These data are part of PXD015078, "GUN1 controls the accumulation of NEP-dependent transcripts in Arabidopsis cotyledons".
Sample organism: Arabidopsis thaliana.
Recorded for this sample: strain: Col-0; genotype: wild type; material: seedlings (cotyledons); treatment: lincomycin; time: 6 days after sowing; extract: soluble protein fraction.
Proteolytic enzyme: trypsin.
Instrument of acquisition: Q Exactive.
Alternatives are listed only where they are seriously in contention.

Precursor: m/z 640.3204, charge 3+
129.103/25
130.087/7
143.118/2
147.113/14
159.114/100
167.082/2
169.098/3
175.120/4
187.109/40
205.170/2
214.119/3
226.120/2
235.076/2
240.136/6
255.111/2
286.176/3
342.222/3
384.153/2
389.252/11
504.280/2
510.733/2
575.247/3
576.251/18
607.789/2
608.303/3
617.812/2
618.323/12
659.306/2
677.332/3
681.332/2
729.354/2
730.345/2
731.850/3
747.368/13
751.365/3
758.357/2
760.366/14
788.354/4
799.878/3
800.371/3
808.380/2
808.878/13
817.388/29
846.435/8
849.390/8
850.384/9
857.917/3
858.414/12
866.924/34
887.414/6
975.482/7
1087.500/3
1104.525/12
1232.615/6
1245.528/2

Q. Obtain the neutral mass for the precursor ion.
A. Take the m/z, subtract 1.00728, multiply what remains by 3, and you get 1917.939 Da.

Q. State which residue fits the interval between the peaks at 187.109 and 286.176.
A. The step is 99.067; valine (V) has residue mass 99.068 and matches it.

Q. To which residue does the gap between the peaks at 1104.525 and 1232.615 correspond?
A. Subtraction gives 128.090, which matches the residue mass of lysine (K) (128.095).

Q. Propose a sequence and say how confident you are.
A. SVVNGTEKEEVENDNKK
Conf.: near certain, 99%
Runners-up: n/a

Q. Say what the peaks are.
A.
m/z 129.103: y1-H2O
m/z 130.087: y1-NH3
m/z 147.113: y1
m/z 159.114: a2
m/z 169.098: b2-H2O
m/z 187.109: b2
m/z 214.119: VN internal
m/z 286.176: b3
m/z 389.252: y3
m/z 504.280: y4
m/z 608.303: y10-NH3(2+)
m/z 618.323: y5
m/z 681.332: y11(2+)
m/z 729.354: y6-H2O
m/z 730.345: y6-NH3
m/z 731.850: y12(2+)
m/z 747.368: y6
m/z 751.365: y13-H2O(2+)
m/z 760.366: y13(2+)
m/z 808.380: y14-H2O(2+)
m/z 808.878: y14-NH3(2+)
m/z 817.388: y14(2+)
m/z 846.435: y7
m/z 857.917: y15-H2O(2+)
m/z 858.414: y15-NH3(2+)
m/z 866.924: y15(2+)
m/z 975.482: y8
m/z 1087.500: y9-NH3
m/z 1104.525: y9
m/z 1232.615: y10